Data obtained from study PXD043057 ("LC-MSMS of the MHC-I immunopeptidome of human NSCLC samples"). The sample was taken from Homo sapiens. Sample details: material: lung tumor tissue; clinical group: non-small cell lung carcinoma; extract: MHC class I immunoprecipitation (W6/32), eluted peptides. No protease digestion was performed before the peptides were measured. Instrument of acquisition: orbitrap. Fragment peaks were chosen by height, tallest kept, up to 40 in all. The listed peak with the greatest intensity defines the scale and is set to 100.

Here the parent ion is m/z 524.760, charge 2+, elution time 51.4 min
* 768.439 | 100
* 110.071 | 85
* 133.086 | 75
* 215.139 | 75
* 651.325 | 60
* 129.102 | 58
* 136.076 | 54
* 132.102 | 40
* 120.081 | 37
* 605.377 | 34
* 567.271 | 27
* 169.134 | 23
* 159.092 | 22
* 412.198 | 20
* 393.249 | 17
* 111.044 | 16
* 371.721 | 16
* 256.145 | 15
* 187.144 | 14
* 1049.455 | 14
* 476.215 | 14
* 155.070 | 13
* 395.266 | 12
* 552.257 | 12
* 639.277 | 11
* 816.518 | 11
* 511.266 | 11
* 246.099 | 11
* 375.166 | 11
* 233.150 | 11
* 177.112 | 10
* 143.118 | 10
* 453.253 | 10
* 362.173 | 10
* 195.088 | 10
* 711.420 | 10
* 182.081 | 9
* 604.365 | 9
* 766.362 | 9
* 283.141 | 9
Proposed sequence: VPWQGTM(ox)TL (very likely)
PTMs: oxidation on M7
Explained intensity: 27%
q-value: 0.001
Protein match: Cystatin-C (CST3, P01034)
Position in protein: 130-138
Measured neutral mass: 1047.505 Da
Ion assignments: y2-H2O+ 215.139, b6-H2O+ 651.325, y1+ 132.102, a2+ 169.134, imm. W 159.092, PWQ internal 412.198, b4+ 511.266, y2+ 233.150, y3-H2O+ 362.173